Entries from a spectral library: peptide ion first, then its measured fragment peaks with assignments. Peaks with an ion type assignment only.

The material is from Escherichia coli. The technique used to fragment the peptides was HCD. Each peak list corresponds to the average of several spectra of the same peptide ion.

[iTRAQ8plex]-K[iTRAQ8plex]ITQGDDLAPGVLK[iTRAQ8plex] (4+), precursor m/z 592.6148
101.0715 28 immonium Q
127.0869 100 int. PG-CO
129.1026 56 int. GV-CO
155.0818 592 int. PG
157.0977 25 int. GV
226.1213 25 int. APG
230.1137 26 int. TQ
254.1503 271 int. PGV
282.7035 38 y2^2
305.2102 95 cleaved tag
367.2347 37 int. PGVL
369.2578 166 b1^2
409.2753 240 y5^2
425.7996 125 b2^2
451.3159 542 y1
467.3204 28 b3-H2O^2
476.3242 52 b3^2
540.3534 78 b4^2
564.4005 328 y2
568.8636 26 b5^2
626.3779 133 b6^2
663.4698 52 y3
674.8855 33 b7-H2O^2
675.3805 40 b7-NH3^2
683.8912 999 b7^2
720.4906 131 y4
737.5125 42 b1
740.4333 294 b8^2
775.9517 211 b9^2
817.5432 131 y5
852.9905 34 b11^2
ID confidence: confident

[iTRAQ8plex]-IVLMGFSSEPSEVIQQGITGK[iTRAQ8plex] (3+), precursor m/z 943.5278
101.0721 187 immonium Q
102.0561 200 immonium E
157.0985 260 int. PS-CO
167.0828 346 int. PS-H2O
185.0940 321 int. PS
186.0880 116 int. QG
242.1517 244 int. IQ
257.1266 160 int. QQ
296.1268 678 int. SEP-H2O
297.1261 182 int. SEP-H2O isotope
305.2127 462 cleaved tag
314.1375 667 int. SEP
390.3015 166 a1
413.2075 401 int. PSEV
418.2976 999 b1
451.3195 583 y1
508.3422 693 y2
526.2960 124 int. PSEVI
609.3918 918 y3
630.4528 591 b3
722.4728 219 y4
761.4941 455 b4
779.4976 809 y5
818.5203 428 b5
890.5386 192 y6-NH3
907.5575 256 y6
965.5861 304 b6
1018.5945 234 y7-NH3
1035.6174 277 y7
1052.6234 191 b7
1148.7081 185 y8
1250.6804 227 b9-H2O
1268.6964 875 b9
1581.8105 159 b12
ID confidence: confident

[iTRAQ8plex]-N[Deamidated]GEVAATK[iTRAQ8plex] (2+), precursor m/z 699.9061
305.2107 229 cleaved tag
420.2382 999 b1
451.3173 298 y1
477.2600 120 b2
552.3646 172 y2
578.3093 110 a3
606.3040 395 b3
623.4028 142 y3
677.3765 108 a4
690.9042 46 precursor-H2O^2
694.4406 138 y4
705.3719 267 b4
776.4081 252 b5
793.5095 78 y5
847.4471 170 b6
930.4841 68 b7-H2O
948.4948 72 b7
979.5728 223 y7
ID confidence: confident

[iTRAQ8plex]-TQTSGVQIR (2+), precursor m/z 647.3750
101.0714 244 immonium Q
129.1027 78 int. GV-CO
157.0978 112 int. GV
158.0926 289 y1-NH3
175.1193 999 y1
230.1141 73 int. QT
271.1770 141 y2-NH3
288.2037 112 y2
305.2095 170 cleaved tag
399.2359 131 y3-NH3
406.2583 202 b1
416.2629 124 y3
534.3183 157 b2
572.3536 197 y5
638.3700 360 precursor-H2O^2
659.3851 304 y6
760.4323 449 y7
779.4183 247 b5
850.4927 85 a6
871.4677 139 y8-NH3
878.4866 186 b6
888.4910 511 y8
1006.5458 156 b7
ID confidence: confident

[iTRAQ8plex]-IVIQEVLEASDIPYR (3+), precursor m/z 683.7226
101.0722 259 immonium Q
102.0562 467 immonium E
136.0768 183 immonium Y
175.1206 473 y1
305.2123 265 cleaved tag
357.1800 352 int. QEV
390.3038 110 a1
418.2114 429 y3-NH3
418.2965 999 b1
435.2392 681 y3
436.2479 272 y3 isotope
548.3228 943 y4
630.4528 467 b3
663.3494 143 y5
750.3809 279 y6
758.5176 108 b4
821.4218 432 y7
950.4665 430 y8
986.6266 309 b6
1063.5525 319 y9
ID confidence: confident